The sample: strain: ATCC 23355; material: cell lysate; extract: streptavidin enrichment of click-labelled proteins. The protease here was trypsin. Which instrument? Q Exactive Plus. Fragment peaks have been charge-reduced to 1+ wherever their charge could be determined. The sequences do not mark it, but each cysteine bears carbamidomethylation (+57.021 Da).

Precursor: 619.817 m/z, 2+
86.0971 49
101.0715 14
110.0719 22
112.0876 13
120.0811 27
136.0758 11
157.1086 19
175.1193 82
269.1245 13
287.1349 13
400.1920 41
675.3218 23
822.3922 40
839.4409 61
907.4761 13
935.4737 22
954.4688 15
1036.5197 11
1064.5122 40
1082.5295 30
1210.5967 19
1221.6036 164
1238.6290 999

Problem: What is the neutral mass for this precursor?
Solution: 1237.619 Da, which is the difference m/z − 1.00728 multiplied by 2.

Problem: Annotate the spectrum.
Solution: y1 +R (175.1193) | y7 (839.4409) | y8 +D (954.4688) | y9 +Q (1082.5295) | b3 +RQD (400.1920) | b6 +GFA (675.3218) | b7 +F (822.3922) | b8 +I (935.4737) | b9 +E (1064.5122) | y1-H2O (157.1086) | y2-NH3 (287.1349) | a8 (907.4761) | a9 (1036.5197) | precursor (1238.6290) | imm L/I (86.0971) | imm Q (101.0715) | imm R-NH3 (112.0876) | imm F (120.0811)

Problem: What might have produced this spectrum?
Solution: RQDGFAFIER
How sure: secure, 99%

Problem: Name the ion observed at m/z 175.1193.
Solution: At m/z 175.1193: y1, corresponding to the last residue (R), charge 1+.

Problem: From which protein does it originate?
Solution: tRNA-modifying protein YgfZ (ygfZ, A0A0M7IT68), residues 78 to 87; it is shared, with other genes numbering 6.